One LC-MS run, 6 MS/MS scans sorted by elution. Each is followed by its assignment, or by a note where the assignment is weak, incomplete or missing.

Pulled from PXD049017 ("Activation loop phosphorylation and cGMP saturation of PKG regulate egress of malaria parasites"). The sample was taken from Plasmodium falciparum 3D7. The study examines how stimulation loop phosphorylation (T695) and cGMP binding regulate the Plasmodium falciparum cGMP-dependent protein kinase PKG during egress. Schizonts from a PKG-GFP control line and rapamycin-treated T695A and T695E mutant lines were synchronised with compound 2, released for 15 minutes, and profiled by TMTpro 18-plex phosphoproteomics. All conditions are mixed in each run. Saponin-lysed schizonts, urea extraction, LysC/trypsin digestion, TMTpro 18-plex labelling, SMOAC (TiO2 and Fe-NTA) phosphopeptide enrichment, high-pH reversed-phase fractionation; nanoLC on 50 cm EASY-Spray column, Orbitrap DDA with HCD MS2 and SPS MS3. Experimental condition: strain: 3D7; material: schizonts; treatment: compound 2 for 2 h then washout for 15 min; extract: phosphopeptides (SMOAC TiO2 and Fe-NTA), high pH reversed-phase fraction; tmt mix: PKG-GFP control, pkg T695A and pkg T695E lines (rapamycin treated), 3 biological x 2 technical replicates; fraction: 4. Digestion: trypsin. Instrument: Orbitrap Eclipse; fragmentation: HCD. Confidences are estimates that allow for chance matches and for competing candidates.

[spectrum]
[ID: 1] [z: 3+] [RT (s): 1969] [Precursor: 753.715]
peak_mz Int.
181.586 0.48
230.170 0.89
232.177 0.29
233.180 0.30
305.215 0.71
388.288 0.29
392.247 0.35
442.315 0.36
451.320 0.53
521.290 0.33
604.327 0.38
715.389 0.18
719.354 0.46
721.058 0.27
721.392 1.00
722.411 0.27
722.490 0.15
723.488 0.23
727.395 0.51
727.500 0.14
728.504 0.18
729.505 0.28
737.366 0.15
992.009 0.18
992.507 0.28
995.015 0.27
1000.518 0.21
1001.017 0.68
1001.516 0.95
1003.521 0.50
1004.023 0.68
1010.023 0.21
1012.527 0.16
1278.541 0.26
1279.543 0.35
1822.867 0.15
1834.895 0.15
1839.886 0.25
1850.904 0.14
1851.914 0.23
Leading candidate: [+304.2071]-SETDNENS[+79.9663]DK[+304.2071]K[+304.2071]
Estimated confidence: probable
Other candidates: [+304.2071]-SET[+79.9663]DNENSDK[+304.2071]K[+304.2071], unlikely
Molecular formula: C72[13C]21H155N18[15N]6O37P; Explained intensity: 29%; Measured neutral mass: 2258.123 Da; Stretches of unproven order: T3-D4, N5-D9
Peak labels (best match):
intact tag 305.22
b1 392.25
y2++ 442.32
y1 451.32
b2 521.29
b3-H2O 604.33
b4-H2O 719.35
p-H3PO4+++ 721.06
b4 737.37
b9-H3PO4 1278.54
b9-H3PO4 iso1 1279.54

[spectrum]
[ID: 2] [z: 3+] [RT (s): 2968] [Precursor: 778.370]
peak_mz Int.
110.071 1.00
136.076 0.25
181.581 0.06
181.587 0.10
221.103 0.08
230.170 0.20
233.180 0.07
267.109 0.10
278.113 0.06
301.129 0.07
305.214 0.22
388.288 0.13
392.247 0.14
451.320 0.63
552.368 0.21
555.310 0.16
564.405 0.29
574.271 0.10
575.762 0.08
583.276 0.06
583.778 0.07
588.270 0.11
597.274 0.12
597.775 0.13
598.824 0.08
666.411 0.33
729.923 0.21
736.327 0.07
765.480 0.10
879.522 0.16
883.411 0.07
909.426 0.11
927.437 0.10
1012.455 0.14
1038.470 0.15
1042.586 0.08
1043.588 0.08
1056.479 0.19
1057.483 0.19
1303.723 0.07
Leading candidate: [+304.2071]-SYT[+79.9663]SSDEHYNVNTK[+304.2071]
Estimated confidence: possible
Other candidates: [+304.2071]-SYTS[+79.9663]SDEHYNVNTK[+304.2071], unlikely; [+304.2071]-SYTSS[+79.9663]DEHYNVNTK[+304.2071], unlikely
Measured neutral mass: 2332.088 Da
Peak labels (best match):
imm. H 110.07
imm. Y 136.08
int EH 267.11
int YN 278.11
int HY 301.13
intact tag 305.21
b1 392.25
y1 451.32
y2 552.37
b2 555.31
b8-H3PO4++ 597.27
b8-H3PO4++ iso1 597.78
y3 666.41
b3 736.33
y4 765.48
y5 879.52
b6-H3PO4 927.44
y6 1042.59
y6 iso1 1043.59
b7-H3PO4 1056.48
b7-H3PO4 iso1 1057.48

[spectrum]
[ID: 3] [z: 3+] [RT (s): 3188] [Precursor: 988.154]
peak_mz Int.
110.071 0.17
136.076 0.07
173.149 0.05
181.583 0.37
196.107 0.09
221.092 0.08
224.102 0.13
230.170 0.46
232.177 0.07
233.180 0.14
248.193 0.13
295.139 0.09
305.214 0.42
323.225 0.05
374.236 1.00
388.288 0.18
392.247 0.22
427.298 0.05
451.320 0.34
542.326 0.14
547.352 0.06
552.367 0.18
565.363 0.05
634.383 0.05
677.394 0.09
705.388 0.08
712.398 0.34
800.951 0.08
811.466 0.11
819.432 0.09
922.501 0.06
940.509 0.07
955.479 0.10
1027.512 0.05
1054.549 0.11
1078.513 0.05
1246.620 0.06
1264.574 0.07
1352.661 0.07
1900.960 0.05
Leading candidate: [+304.2071]-S[+79.9663]PAYNTNDDNK[+304.2071]NEVC[+57.0215]TK[+304.2071]
Estimated confidence: confident
Molecular formula: C103[13C]21H200N27[15N]6O45PS; Explained intensity: 36%; Measured neutral mass: 2961.440 Da; Stretches of unproven order: S1-D9, N10-K11
Peak labels:
imm. Y 136.08
intact tag 305.21
y1 451.32
b3-H3PO4 542.33
y2 552.37
b4-H3PO4 705.39
y3 712.40
y8++ 800.95
y4 811.47
b5-H3PO4 819.43
y5-H2O 922.50
y5 940.51
b13-H3PO4++ 1027.51
y6 1054.55
b9-H3PO4 1264.57

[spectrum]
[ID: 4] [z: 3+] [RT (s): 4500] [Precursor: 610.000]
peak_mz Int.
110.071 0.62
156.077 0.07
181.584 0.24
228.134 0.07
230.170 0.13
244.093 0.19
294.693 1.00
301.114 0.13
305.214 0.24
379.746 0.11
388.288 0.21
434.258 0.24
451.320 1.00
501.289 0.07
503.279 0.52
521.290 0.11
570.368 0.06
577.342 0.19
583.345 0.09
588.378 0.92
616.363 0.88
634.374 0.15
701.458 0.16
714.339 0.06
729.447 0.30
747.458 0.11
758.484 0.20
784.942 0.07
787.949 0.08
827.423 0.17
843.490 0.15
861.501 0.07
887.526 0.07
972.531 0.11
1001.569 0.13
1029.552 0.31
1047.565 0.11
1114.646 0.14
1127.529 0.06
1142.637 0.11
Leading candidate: [+304.2071]-ES[+79.9663]IINEGIHK[+304.2071]
Estimated confidence: confident
Molecular formula: C65[13C]14H133N16[15N]4O26P; Explained intensity: 85%; Measured neutral mass: 1826.978 Da; Stretches of unproven order: S2-I3
Peak labels:
imm. H 110.07
int IN 228.13
int NE 244.09
y2++ 294.69
int NEG 301.11
intact tag 305.21
y4++ 379.75
b1 434.26
y1 451.32
y6++ 501.29
b2-H3PO4 503.28
y2-H2O 570.37
p-H3PO4+++ 577.34
y2 588.38
b3-H3PO4 616.36
y3 701.46
b3 714.34
b4-H3PO4 729.45
y4 758.48
b4 827.42
b5-H3PO4 843.49
y5 887.53
b6-H3PO4 972.53
y6 1001.57
b7-H3PO4 1029.55
y7 1114.65
b7 1127.53
b8-H3PO4 1142.64

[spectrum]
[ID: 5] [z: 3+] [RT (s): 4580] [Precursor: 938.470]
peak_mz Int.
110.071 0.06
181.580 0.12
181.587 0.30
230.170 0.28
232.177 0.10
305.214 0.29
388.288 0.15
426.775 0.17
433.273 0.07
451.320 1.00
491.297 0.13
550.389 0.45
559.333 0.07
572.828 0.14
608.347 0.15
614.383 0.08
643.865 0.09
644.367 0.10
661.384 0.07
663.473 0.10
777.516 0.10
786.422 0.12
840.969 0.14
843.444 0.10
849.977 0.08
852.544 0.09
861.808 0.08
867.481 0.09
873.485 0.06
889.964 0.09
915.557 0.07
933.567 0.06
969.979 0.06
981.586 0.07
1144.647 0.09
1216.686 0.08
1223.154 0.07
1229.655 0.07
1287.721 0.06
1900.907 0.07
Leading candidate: [+304.2071]-K[+304.2071]DEYAAS[+79.9663]TNNSS[+79.9663]NLVK[+304.2071]
Estimated confidence: unlikely
Other candidates: [+304.2071]-K[+304.2071]DEYAAS[+79.9663]TNNS[+79.9663]SNLVK[+304.2071], unlikely; [+304.2071]-K[+304.2071]DEYAAST[+79.9663]NNSS[+79.9663]NLVK[+304.2071], unlikely; [+304.2071]-K[+304.2071]DEYAAST[+79.9663]NNS[+79.9663]SNLVK[+304.2071], unlikely
Measured neutral mass: 2812.388 Da
Peak labels (best match):
intact tag 305.21
b2++ 426.78
y1 451.32
b3++ 491.30
y2 550.39
b4++ 572.83
b5++ 608.35
b6++ 643.87
b6++ iso1 644.37
y3 663.47
y4 777.52
b2 852.54
y6-H3PO4 933.57
b3 981.59
b4 1144.65

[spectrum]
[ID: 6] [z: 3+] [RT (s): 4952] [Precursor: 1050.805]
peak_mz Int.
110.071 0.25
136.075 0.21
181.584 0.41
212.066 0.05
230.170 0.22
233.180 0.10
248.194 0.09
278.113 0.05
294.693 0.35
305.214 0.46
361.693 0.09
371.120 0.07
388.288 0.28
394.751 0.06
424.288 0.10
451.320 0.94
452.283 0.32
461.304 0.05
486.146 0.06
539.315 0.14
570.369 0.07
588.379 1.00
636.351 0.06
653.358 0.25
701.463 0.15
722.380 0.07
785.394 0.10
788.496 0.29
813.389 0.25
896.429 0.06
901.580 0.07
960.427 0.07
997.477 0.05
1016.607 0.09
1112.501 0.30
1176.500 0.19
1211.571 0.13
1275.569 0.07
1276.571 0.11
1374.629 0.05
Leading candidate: [+304.2071]-FSNC[+57.0215]M[+15.9949]TDVYNNDS[+79.9663]GEDISIHK[+304.2071]
Estimated confidence: probable
Molecular formula: C117[13C]14H203N30[15N]4O49PS2; Explained intensity: 81%; Measured neutral mass: 3149.393 Da; Stretches of unproven order: T6-D7, Y9-E15
Peak labels:
imm. H 110.07
imm. Y 136.08
int YN 278.11
y2++ 294.69
intact tag 305.21
y4++ 394.75
a1 424.29
y1 451.32
b1 452.28
b2 539.32
y2-H2O 570.37
y2 588.38
y9-H3PO4++ 636.35
b3 653.36
y3 701.46
a4 785.39
y4 788.50
b4 813.39
b5-CH4SO 896.43
y5 901.58
b5 960.43
b6-CH4SO 997.48
y6 1016.61
b7-CH4SO 1112.50
b7 1176.50
b8-CH4SO 1211.57
b8 1275.57
b8 iso1 1276.57
b9-CH4SO 1374.63